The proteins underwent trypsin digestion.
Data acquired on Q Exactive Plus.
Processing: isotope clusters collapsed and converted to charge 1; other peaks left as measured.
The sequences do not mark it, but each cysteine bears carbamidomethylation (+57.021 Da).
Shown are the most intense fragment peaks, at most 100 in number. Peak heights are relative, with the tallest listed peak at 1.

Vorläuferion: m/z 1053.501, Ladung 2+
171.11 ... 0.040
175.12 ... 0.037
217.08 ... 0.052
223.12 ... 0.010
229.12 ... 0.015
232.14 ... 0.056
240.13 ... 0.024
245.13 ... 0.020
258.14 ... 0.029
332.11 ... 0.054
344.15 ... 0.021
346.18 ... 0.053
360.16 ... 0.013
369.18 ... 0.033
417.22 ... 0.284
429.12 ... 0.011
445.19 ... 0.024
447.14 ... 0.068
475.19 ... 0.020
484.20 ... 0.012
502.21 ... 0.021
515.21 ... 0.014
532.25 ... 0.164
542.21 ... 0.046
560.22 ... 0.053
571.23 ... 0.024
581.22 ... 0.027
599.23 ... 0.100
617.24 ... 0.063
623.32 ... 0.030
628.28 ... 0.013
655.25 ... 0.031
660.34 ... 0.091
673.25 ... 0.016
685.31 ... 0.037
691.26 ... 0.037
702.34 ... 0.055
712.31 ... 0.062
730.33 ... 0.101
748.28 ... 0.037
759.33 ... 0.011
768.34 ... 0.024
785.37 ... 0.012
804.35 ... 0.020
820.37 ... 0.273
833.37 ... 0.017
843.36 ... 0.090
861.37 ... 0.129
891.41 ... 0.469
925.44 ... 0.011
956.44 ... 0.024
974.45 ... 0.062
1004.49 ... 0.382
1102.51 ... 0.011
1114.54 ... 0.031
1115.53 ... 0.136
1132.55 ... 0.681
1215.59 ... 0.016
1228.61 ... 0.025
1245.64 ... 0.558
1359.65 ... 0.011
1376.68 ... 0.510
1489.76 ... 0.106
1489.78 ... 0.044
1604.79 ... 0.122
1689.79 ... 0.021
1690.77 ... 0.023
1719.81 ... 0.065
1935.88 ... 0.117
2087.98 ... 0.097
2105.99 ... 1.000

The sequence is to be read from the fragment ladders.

The precursor is at m/z 1053.501, its charge is 2+, and its neutral mass is 2104.987 Da.

From the C-terminus, the y series, with water plus one proton (19.018) as its origin:
y1 175.12: +156.10 = R
y2 232.14: +57.02 = G
y3 346.18: +114.04 = N
y4 417.22: +71.04 = A
y5 532.25: +115.03 = D
y6 660.34: +128.09 = K
y7 820.37: +160.03 = C(+57.02)
y8 891.41: +71.04 = A
y9 1004.49: +113.08 = L/I
y10 1132.55: +128.06 = Q
y11 1245.64: +113.09 = L/I
y12 1376.68: +131.04 = M
y13 1489.76: +113.08 = L/I
y14 1604.79: +115.03 = D
y15 1719.81: +115.02 = D
y17 1935.88: +216.07 = a gap consistent with D + T, or E + S
MH+ - last y ion: 170.11 = a gap consistent with A + V, or G + L/I

b-ion ladder, read starting at the N-terminus, from a single proton (1.007):
b2 171.11: +170.10 = a gap consistent with A + V, or G + L/I
b3 258.14: +87.03 = S
b5 502.21: +244.07 = a gap consistent with D + E, or M(+15.99) + P
b6 617.24: +115.03 = D
b7 730.33: +113.09 = L/I
b8 861.37: +131.04 = M
b9 974.45: +113.08 = L/I
b10 1102.51: +128.06 = Q
b11 1215.59: +113.08 = L/I
b? 1689.79: +474.20 = an unresolved gap

Across the two ladders, b 258.14 to the complement of y 1719.81: 129.05 = E

Combined: <gap 170.10>SEDDLMLQLACKDANGR. These steps give only the mass of each gap. L stands for leucine or isoleucine, which have the same mass.

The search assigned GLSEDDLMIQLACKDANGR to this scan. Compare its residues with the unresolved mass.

170.10 = GL (calculated 170.106)
Total: 2104.988 Da calculated, 2104.987 Da from the precursor.

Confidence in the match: firm, 99%
Fragment annotation: 2105.99 (prec), 1132.55 (y10), 1245.64 (y11), 1376.68 (y12), 891.41 (y8), 1004.49 (y9), 417.22 (y4), 820.37 (y7), 532.25 (y5), 1115.53 (y10-NH3), 861.37 (b8), 1604.79 (y14), 1935.88 (y17), 1489.76 (y13), 730.33 (b7), 599.23 (b6-H2O), 660.34 (y6), 843.36 (b8-H2O), 447.14 (internal SEDD), 1719.81 (y15), 617.24 (b6), 712.31 (b7-H2O), 974.45 (b9), 232.14 (y2), 332.11 (internal SED), 346.18 (y3), 217.08 (internal SE), 171.11 (b2), 175.12 (y1), 369.18 (b4-H2O), 1114.54 (y10-H2O), 623.32 (y11 2+), 258.14 (b3), 1228.61 (y11-NH3), 240.13 (b3-H2O), 956.44 (b9-H2O), 445.19 (internal LSED), 1689.79 (b15), 502.21 (b5), 344.15 (internal DDL), 245.13 (internal LM), 475.19 (internal DDLM), 833.37 (a8), 1215.59 (b11), 229.12 (internal DL), 360.16 (internal DLM), 484.20 (b5-H2O), 1102.51 (b10), 1359.65 (y12-NH3)